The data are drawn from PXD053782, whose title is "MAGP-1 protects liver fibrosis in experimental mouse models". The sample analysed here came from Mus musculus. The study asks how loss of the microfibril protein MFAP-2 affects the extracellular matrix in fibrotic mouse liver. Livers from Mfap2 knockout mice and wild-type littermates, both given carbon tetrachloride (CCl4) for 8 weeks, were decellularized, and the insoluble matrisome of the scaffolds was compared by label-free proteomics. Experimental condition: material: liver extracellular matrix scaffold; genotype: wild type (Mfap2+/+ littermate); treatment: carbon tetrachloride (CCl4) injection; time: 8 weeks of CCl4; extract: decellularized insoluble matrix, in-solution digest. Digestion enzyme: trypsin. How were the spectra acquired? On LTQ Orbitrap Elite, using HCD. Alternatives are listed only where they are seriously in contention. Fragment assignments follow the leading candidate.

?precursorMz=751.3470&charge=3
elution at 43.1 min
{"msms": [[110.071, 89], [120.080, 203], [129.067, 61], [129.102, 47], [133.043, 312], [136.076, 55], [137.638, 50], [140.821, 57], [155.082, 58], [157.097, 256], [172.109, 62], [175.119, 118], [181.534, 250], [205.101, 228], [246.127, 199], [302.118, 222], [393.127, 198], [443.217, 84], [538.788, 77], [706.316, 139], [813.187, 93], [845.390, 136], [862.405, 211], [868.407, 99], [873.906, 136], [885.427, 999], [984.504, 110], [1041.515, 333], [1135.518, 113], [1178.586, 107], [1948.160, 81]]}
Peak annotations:
| m/z | ion |
|---|---|
| 175.119 | y1 |
| 885.427 | y8 |
| 443.217 | y8++ |
| 984.504 | y9 |
| 1041.515 | y10 |
| 1178.586 | y11 |
| 393.127 | b3 |
| 868.407 | y8-NH3 |
| 205.101 | a2 |
| 129.102 | internal GV-CO |
| 155.082 | internal GP |
| 157.097 | internal GV |
| 110.071 | imm(H) |
| 133.043 | imm(C(cam)) |
Sequence: TMC[+57.0215]IGPEGDLHGVPPGEC[+57.0215]AVR
How sure: 90%
Alternatives: none
Molecular formula: C93H150N28O31S3
Calculated mass: 2251.0184 Da
Error: +0.3 ppm
Bond coverage: 6 of 20
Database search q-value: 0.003
Taxon: Mus musculus
Observed mass: 2251.019 Da